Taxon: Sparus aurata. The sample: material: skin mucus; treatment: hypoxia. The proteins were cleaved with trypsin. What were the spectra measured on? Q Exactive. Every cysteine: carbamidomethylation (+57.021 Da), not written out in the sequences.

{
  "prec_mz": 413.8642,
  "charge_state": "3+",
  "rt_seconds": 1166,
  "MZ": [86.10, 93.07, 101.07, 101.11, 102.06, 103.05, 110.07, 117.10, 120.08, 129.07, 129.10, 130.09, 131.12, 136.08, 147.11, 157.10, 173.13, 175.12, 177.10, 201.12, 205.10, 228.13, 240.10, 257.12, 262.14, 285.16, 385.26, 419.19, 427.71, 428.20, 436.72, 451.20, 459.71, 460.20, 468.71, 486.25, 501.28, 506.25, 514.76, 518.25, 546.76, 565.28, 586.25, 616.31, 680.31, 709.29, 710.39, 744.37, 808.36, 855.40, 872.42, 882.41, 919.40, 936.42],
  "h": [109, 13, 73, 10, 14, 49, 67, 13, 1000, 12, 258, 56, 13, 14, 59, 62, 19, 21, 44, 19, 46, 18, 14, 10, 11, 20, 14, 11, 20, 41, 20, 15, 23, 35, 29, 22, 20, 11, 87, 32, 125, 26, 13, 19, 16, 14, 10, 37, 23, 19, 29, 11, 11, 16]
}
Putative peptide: FGVQQDRM[+15.9949]DK
Chance of being right: 0.99
Modified residues: oxidation on M8
Molecular formula: C51H82N16O18S
Calculated mass: 1238.5714 Da
Mass error: -0.5 ppm
Cleavages seen: 8 of 9
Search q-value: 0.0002
Protein's organism: Sparus aurata
Measured neutral mass: 1238.571 Da
Residues the ladder does not order: R7-M8
Annotation:
ion	m/z
imm(Q)	101.07
imm(K)	101.11
imm(F)	120.08
y(1)-18	129.10
y(1)-17	130.09
y(1)	147.11
internal GV	157.10
a(2)	177.10
b(2)	205.10
internal VQ	228.13
internal QQ	257.12
y(2)	262.14
internal GVQ	285.16
y(7)-64^2+	436.72
y(7)-18^2+	459.71
y(7)-17^2+	460.20
y(7)^2+	468.71
y(8)-64^2+	486.25
y(4)-64	501.28
y(9)-64^2+	514.76
y(8)^2+	518.25
y(9)^2+	546.76
y(4)	565.28
y(5)-64	616.31
y(5)	680.31
y(6)-64	744.37
y(6)	808.36
y(7)-64	872.42
y(7)-17	919.40
y(7)	936.42